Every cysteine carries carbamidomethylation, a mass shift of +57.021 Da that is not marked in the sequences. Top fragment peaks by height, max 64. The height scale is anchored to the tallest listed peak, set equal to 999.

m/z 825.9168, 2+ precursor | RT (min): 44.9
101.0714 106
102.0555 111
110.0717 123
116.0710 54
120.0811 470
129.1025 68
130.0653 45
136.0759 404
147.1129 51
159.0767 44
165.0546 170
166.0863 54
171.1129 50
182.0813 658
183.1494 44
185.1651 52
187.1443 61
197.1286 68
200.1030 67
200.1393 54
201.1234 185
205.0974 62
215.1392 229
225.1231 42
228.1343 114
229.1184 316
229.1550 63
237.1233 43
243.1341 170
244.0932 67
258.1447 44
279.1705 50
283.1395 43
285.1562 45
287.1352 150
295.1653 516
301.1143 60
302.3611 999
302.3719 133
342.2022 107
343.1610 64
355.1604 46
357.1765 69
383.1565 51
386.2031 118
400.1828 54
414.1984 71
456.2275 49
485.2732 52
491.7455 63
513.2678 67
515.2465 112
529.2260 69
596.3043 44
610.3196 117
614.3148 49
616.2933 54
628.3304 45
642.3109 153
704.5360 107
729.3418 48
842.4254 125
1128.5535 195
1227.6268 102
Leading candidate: LGNEVESLSAQVELY
Confidence: very strong, 99%
Mods: none; Mass error: +2.6 ppm; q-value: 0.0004; Precursor neutral mass: 1649.819 Da; Cleavage: one end was not made by the enzyme
Peaks accounted for:
182.0813 y1
295.1653 y2
171.1129 b2
285.1562 b3
414.1984 b4
513.2678 b5
642.3109 b6
729.3418 b7
842.4254 b8
1128.5535 b11
1227.6268 b12
386.2031 a4
485.2732 a5
614.3148 a6
287.1352 int(SAQ)
301.1143 int(GNE)
342.2022 int(VEL)
343.1610 int(NEV)
357.1765 int(QVE)
400.1828 int(GNEV)
101.0714 imm. Q
102.0555 imm. E
136.0759 imm. Y

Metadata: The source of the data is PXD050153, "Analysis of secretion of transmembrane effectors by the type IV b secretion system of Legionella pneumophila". Sample: Legionella pneumophila. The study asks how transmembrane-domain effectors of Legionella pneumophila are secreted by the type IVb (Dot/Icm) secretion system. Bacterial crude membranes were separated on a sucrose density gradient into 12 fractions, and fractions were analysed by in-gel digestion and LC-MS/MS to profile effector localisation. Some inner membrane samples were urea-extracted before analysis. Proteins were digested with trypsin. Mass spectrometer: Q Exactive. Fragmentation method: HCD.